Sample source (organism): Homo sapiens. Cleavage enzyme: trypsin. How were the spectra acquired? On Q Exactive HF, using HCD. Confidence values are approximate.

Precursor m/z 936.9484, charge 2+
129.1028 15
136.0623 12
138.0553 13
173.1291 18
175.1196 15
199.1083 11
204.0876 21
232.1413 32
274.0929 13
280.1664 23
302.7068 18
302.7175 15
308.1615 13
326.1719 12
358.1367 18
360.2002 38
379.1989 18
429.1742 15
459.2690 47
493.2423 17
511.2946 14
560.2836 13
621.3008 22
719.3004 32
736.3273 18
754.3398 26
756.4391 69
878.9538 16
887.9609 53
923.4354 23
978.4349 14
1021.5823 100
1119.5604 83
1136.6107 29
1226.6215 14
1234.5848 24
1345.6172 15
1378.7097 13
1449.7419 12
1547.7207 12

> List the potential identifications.
- EPVANQDPVS(ph)PSLVQGR	0.99

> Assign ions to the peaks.
mz,ion
175.12,y1
199.11,a2
232.14,y2
308.16,b3-H2O
326.17,b3
358.14,internal-NQD
360.20,y3
379.20,b4-H2O
429.17,internal-ANQD
459.27,y4
493.24,b5-H2O
511.29,y10-H3PO4²⁺
560.28,y10²⁺
621.30,b6-H2O
736.33,b7-H2O
754.34,b7
756.44,y7
887.96,precursor-H3PO4²⁺
923.44,y8
1021.58,y10-H3PO4
1119.56,y10
1136.61,y11-H3PO4
1234.58,y11
1345.62,y12-NH3
1378.71,y13-H3PO4
1449.74,y14-H3PO4
1547.72,y14

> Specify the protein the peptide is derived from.
Muscarinic acetylcholine receptor M2 (CHRM2, P08172), residues 223 to 239.